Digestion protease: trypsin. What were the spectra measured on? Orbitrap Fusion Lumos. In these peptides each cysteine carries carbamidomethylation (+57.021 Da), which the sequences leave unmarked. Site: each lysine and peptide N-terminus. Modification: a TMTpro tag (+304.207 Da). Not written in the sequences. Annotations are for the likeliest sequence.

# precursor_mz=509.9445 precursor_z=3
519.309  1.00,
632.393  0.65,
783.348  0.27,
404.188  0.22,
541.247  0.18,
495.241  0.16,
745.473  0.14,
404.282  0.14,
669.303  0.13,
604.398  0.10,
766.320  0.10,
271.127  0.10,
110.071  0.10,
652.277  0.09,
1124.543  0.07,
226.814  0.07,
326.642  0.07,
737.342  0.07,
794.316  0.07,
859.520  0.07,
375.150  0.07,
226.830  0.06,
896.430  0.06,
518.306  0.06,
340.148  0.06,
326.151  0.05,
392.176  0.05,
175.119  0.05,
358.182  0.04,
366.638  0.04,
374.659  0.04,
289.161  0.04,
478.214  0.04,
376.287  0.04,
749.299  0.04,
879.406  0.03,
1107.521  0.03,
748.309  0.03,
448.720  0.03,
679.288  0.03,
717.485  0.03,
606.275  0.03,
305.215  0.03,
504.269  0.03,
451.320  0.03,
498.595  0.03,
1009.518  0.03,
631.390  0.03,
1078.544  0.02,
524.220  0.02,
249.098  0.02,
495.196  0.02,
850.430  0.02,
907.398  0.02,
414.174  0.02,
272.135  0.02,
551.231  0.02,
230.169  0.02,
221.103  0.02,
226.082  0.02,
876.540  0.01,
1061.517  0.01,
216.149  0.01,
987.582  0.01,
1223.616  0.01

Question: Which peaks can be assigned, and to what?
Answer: [(175.119, "y1 +R"), (289.161, "y2 +N"), (404.188, "y3 +S[+27.9949]"), (541.247, "y4 +H"), (271.127, "y4++"), (669.303, "y5 +Q"), (783.348, "y6 +N"), (392.176, "y6++"), (896.430, "y7 +L"), (448.720, "y7++"), (1009.518, "y8 +L"), (1124.543, "y9 +D"), (404.282, "b1 +V"), (519.309, "b2 +D"), (632.393, "b3 +L"), (745.473, "b4 +L"), (859.520, "b5 +N"), (987.582, "b6 +Q"), (272.135, "y2-NH3"), (524.220, "y4-NH3"), (652.277, "y5-NH3"), (326.151, "y5-H2O++"), (326.642, "y5-NH3++"), (766.320, "y6-NH3"), (879.406, "y7-NH3"), (1107.521, "y9-NH3"), (376.287, "a1"), (604.398, "a3"), (717.485, "a4"), (504.269, "parent-NH3+++"), (495.196, "internal NQHS[+27.9949]"), (110.071, "imm(H)"), (305.215, "whole tag")]

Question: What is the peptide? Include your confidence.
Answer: VDLLNQHS[+27.9949]NR
ID confidence: fairly confident, 90%

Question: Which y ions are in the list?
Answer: y1, y2, y3, y4, y5, y6, y7, y8 and y9.

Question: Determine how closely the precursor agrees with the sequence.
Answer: Error -0.6 ppm vs. calculated m/z 509.9448.